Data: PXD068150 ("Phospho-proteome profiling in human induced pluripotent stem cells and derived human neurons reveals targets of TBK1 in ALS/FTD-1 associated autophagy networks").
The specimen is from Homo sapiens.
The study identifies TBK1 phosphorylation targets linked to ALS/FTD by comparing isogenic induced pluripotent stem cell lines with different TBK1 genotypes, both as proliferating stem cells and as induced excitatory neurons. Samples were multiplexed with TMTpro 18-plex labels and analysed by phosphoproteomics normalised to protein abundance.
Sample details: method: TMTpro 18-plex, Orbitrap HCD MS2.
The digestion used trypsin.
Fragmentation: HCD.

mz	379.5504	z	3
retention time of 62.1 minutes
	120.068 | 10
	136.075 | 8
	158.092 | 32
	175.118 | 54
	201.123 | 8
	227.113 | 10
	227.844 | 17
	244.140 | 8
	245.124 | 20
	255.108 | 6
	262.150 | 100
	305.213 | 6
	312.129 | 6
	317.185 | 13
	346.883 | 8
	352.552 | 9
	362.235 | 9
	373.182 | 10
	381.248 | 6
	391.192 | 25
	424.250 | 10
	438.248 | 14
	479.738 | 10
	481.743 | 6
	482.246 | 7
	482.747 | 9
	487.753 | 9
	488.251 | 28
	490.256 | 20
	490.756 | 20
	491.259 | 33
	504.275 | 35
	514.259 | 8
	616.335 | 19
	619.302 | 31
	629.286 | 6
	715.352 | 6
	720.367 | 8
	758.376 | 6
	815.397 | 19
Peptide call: (tmtpro)-GRDLESR
How sure: almost certain, 99%
Theoretical neutral mass: 1135.6270 Da | Bonds covered: 6 of 6 | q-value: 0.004 | Protein's organism: Homo sapiens
Matched peaks:
y1-NH3: 158.092
y1: 175.118
y2-H2O: 244.140
y2-NH3: 245.124
y2: 262.150
cleaved tag: 305.213
b3++: 317.185
b1: 362.235
y3-H2O: 373.182
y3: 391.192
b5++: 438.248
y4: 504.275
internal RDLE: 514.259
b3-NH3: 616.335
y5: 619.302
y6-NH3: 758.376